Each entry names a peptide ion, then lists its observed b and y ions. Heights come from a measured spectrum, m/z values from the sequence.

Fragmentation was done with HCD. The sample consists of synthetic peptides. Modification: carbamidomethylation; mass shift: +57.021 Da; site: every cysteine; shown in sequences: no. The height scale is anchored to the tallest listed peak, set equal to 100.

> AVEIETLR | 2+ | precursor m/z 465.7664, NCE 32
171.113 | 32 <b(2)>
175.119 | 19 <y(1)>
288.203 | 5 <y(2)>
300.155 | 10 <b(3)>
389.251 | 21 <y(3)>
518.293 | 36 <y(4)>
631.377 | 49 <y(5)>
760.420 | 100 <y(6)>
859.488 | 3 <y(7)>

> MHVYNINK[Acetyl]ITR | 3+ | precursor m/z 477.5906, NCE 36
175.119 | 33 <y(1)>
269.107 | 100 <b(2)>
276.167 | 68 <y(2)>
280.182 | 2 <y(4)++>
337.203 | 1 <y(5)++>
368.175 | 81 <b(3)>
389.251 | 54 <y(3)>
531.238 | 15 <b(4)>
559.356 | 48 <y(4)>
645.281 | 33 <b(5)>
673.399 | 54 <y(5)>
758.365 | 9 <b(6)>
786.483 | 3 <y(6)>
872.408 | 4 <b(7)>

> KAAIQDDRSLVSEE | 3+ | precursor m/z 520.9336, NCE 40
148.060 | 100 <y(1)>
200.139 | 9 <b(2)>
271.176 | 11 <b(3)>
277.103 | 3 <y(2)>
364.135 | 4 <y(3)>
384.261 | 10 <b(4)>
449.741 | 6 <b(8)++>
493.257 | 20 <b(9)++>
512.319 | 1 <b(5)>
549.799 | 29 <b(10)++>
599.333 | 12 <b(11)++>
627.346 | 5 <b(6)>
642.849 | 5 <b(12)++>
707.370 | 2 <b(13)++>
742.373 | 2 <b(7)>
898.474 | 1 <b(8)>
985.506 | 3 <b(9)>
1098.590 | 5 <b(10)>

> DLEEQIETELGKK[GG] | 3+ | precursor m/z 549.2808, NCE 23
229.118 | 46 <b(2)>
261.156 | 7 <y(1)>
280.182 | 3 <y(4)++>
344.703 | 3 <y(5)++>
358.161 | 13 <b(3)>
389.251 | 2 <y(2)>
395.227 | 12 <y(6)++>
446.272 | 37 <y(3)>
459.748 | 6 <y(7)++>
487.203 | 8 <b(4)>
516.290 | 10 <y(8)++>
559.356 | 28 <y(4)>
580.320 | 12 <y(9)++>
615.262 | 14 <b(5)>
644.841 | 31 <y(10)++>
688.399 | 14 <y(5)>
709.362 | 100 <y(11)++>
728.346 | 15 <b(6)>
789.446 | 25 <y(6)>
857.389 | 5 <b(7)>
918.489 | 10 <y(7)>
958.436 | 5 <b(8)>
1031.573 | 4 <y(8)>
1087.479 | 7 <b(9)>

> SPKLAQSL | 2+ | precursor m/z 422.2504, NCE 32
132.102 | 100 <y(1)>
185.092 | 19 <b(2)>
219.134 | 93 <y(2)>
249.158 | 4 <b(5)++>
313.187 | 40 <b(3)>
378.734 | 4 <y(7)++>
426.271 | 38 <b(4)>
497.308 | 48 <b(5)>
625.367 | 49 <b(6)>
659.409 | 11 <y(6)>
712.399 | 24 <b(7)>
756.461 | 3 <y(7)>

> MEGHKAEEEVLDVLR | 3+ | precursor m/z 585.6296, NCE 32
175.119 | 20 <y(1)>
261.090 | 22 <b(2)>
288.203 | 11 <y(2)>
308.195 | 6 <y(5)++>
318.112 | 3 <b(3)>
327.655 | 1 <b(6)++>
357.729 | 1 <y(6)++>
387.271 | 50 <y(3)>
392.176 | 5 <b(7)++>
455.171 | 7 <b(4)>
456.698 | 9 <b(8)++>
502.298 | 89 <y(4)>
521.219 | 34 <b(9)++>
570.753 | 15 <b(10)++>
583.266 | 5 <b(5)>
615.382 | 100 <y(5)>
627.295 | 2 <b(11)++>
650.859 | 10 <y(11)++>
654.303 | 4 <b(6)>
684.809 | 4 <b(12)++>
714.451 | 30 <y(6)>
719.388 | 5 <y(12)++>
747.899 | 18 <y(13)++>
783.345 | 6 <b(7)>
812.420 | 12 <y(14)++>
843.493 | 12 <y(7)>
912.388 | 5 <b(8)>
972.536 | 6 <y(8)>
1041.431 | 14 <b(9)>
1101.579 | 6 <y(9)>
1140.499 | 5 <b(10)>
1172.616 | 11 <y(10)>
1300.711 | 4 <y(11)>

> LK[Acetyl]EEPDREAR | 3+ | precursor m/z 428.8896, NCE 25
175.119 | 2 <y(1)>
246.156 | 8 <y(2)>
266.154 | 7 <y(4)++>
284.197 | 15 <b(2)>
372.193 | 17 <y(6)++>
413.239 | 3 <b(3)>
436.715 | 13 <y(7)++>
501.236 | 100 <y(8)++>
542.282 | 1 <b(4)>
586.289 | 58 <y(9)++>

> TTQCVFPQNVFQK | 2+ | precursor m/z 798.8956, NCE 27
147.113 | 5 <y(1)>
203.103 | 4 <b(2)>
275.171 | 4 <y(2)>
331.161 | 6 <b(3)>
422.240 | 16 <y(3)>
430.735 | 3 <y(7)++>
491.192 | 14 <b(4)>
504.269 | 2 <y(8)++>
521.308 | 4 <y(4)>
590.260 | 11 <b(5)>
633.819 | 1 <y(10)++>
635.351 | 6 <y(5)>
697.848 | 7 <y(11)++>
737.329 | 6 <b(6)>
763.410 | 3 <y(6)>
860.462 | 100 <y(7)>
1007.531 | 66 <y(8)>
1106.599 | 19 <y(9)>
1175.551 | 3 <b(10)>
1266.630 | 23 <y(10)>
1394.688 | 3 <y(11)>

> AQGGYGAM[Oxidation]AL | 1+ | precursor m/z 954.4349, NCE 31
200.103 | 37 <b(2)>
257.124 | 13 <b(3)>
314.146 | 24 <b(4)>
350.174 | 100 <y(3)>
477.209 | 51 <b(5)>
478.233 | 24 <y(5)>
534.231 | 18 <b(6)>
605.268 | 44 <b(7)>
641.296 | 47 <y(6)>
752.303 | 25 <b(8)>
755.339 | 42 <y(8)>
823.340 | 20 <b(9)>

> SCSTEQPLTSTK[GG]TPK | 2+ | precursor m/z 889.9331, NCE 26
244.166 | 10 <y(2)>
248.070 | 8 <b(2)>
335.102 | 4 <b(3)>
345.213 | 6 <y(3)>
436.150 | 3 <b(4)>
565.192 | 10 <b(5)>
587.351 | 3 <y(4)>
688.399 | 6 <y(5)>
693.251 | 18 <b(6)>
722.886 | 2 <y(12)++>
766.402 | 8 <y(13)++>
775.431 | 10 <y(6)>
846.417 | 3 <y(14)++>
876.479 | 12 <y(7)>
903.388 | 4 <b(8)>
989.563 | 5 <y(8)>
1004.435 | 4 <b(9)>
1086.615 | 100 <y(9)>
1214.674 | 18 <y(10)>
1343.717 | 7 <y(11)>
1434.653 | 1 <b(12)>
1444.764 | 3 <y(12)>
1531.796 | 3 <y(13)>
1535.701 | 5 <b(13)>